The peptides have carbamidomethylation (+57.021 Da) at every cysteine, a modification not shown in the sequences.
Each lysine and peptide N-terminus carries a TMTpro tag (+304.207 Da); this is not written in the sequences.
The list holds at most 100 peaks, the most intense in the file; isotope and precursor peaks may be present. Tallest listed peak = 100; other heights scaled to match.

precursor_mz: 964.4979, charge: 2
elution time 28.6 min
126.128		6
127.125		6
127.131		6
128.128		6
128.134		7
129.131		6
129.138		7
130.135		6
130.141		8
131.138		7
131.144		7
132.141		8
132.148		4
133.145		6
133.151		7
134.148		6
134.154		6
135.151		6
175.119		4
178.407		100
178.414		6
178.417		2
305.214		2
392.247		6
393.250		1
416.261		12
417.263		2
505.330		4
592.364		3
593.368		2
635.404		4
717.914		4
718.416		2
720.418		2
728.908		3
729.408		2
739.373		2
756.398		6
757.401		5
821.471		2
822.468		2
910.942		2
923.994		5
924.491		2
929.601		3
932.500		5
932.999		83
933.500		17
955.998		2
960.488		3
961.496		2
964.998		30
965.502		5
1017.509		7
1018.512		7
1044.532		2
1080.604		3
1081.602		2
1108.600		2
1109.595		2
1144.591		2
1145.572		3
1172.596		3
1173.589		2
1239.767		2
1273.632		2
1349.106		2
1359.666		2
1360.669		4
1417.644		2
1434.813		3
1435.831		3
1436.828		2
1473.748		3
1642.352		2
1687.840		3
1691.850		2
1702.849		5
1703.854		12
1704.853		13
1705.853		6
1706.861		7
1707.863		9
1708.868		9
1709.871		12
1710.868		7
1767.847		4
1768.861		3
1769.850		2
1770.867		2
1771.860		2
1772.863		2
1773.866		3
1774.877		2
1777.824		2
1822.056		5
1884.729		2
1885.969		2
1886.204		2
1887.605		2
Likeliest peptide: SLSQTM[Oxidation]GFPQDQIR, high
Chemical formula: C76[13C]7H135N21[15N]2O27S; Precursor mass error: +1.0 ppm; Share of listed intensity explained: 30%; Protein match: Ubiquitin carboxyl-terminal hydrolase 7 (USP7, Q93009); Protein's organism: Homo sapiens; Neutral mass: 1926.981 Da; Cleavage: one end was not made by the enzyme; Residues the ladder does not order: G7-F8, P9-D11, Q12-I13
Peaks accounted for: 126.128 reporter ion, 127.125 reporter ion, 127.131 reporter ion, 128.128 reporter ion, 128.134 reporter ion, 129.131 reporter ion, 129.138 reporter ion, 130.135 reporter ion, 130.141 reporter ion, 131.138 reporter ion, 131.144 reporter ion, 132.141 reporter ion, 132.148 reporter ion, 133.145 reporter ion, 133.151 reporter ion, 134.148 reporter ion, 134.154 reporter ion, 135.151 reporter ion, 175.119 y1, 305.214 cleaved tag, 392.247 b1, 393.250 b1 isotope, 416.261 y3, 417.263 y3 isotope, 505.330 b2, 592.364 b3, 593.368 b3 isotope, 720.418 b4, 739.373 y6-17, 756.398 y6, 757.401 y6 isotope, 821.471 b5, 822.468 b5 isotope, 932.500 precursor-64^2, 960.488 y8, 961.496 y8 isotope, 1108.600 b8-64, 1109.595 b8-64 isotope, 1144.591 a8, 1172.596 b8, 1359.666 y12-64

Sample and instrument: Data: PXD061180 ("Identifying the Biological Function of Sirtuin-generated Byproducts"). This one is from Homo sapiens. Enzymatic digestion was performed using trypsin. Measured on Orbitrap Fusion Lumos (HCD).